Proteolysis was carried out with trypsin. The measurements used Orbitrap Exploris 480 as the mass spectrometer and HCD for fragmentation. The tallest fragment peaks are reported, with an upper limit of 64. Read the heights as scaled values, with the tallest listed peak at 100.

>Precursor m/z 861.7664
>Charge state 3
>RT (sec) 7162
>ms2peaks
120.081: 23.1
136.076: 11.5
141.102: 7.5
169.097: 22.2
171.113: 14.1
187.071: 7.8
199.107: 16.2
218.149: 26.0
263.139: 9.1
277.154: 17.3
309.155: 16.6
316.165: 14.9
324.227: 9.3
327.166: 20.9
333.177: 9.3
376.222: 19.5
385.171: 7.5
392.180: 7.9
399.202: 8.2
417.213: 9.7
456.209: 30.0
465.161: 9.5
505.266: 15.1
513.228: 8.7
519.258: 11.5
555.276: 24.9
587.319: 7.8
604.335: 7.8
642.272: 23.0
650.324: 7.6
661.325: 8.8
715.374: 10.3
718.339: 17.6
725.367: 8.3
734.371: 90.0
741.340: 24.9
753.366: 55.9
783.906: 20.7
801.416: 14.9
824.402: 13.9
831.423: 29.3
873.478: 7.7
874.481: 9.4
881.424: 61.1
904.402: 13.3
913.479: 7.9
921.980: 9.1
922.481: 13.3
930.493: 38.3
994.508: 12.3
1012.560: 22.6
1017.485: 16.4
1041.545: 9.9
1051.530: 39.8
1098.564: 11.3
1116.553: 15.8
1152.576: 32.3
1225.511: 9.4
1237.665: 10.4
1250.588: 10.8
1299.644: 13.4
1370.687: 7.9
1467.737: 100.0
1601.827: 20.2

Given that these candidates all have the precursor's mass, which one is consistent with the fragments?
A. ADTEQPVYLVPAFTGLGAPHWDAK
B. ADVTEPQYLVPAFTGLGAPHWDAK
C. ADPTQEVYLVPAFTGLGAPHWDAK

ADPTQEVYLVPAFTGLGAPHWDAK, choice C. Matches among the b and y ions: 22 for A, 21 for B and 24 for C.

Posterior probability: 99%
Peak identities: y14 at 1467.737, y14^2 at 734.371, y8 at 881.424, y6 at 753.366, y10 at 1051.530, y11 at 1152.576, internal-PTQE at 456.209, y2 at 218.149, b7 at 741.340, internal-PTQEV at 555.276, imm F at 120.081, b6 at 642.272, internal-PA at 169.097, internal-PTQ at 327.166, y15^2 at 783.906, internal-VYL at 376.222, internal-PTQEVY at 718.339, internal-YL at 277.154, internal-PTQ-H2O at 309.155, b9 at 1017.485, internal-PT at 199.107, b10 at 1116.553, internal-EVYL at 505.266, internal-PAF at 316.165, internal-GL at 171.113, y7 at 824.402, y12 at 1299.644, b8 at 904.402, y17^2 13C at 922.481, y9 at 994.508, imm Y at 136.076, y4 at 519.258, internal-PAFT at 417.213, y3 at 333.177, y17^2 at 921.980, internal-VY at 263.139, b5 at 513.228, y14-H2O^2 at 725.367, internal-EVY at 392.180, y13 at 1370.687, internal-PAFTGL at 587.319, b2 at 187.071, y12^2 at 650.324, b4 at 385.171, internal-PA-CO at 141.102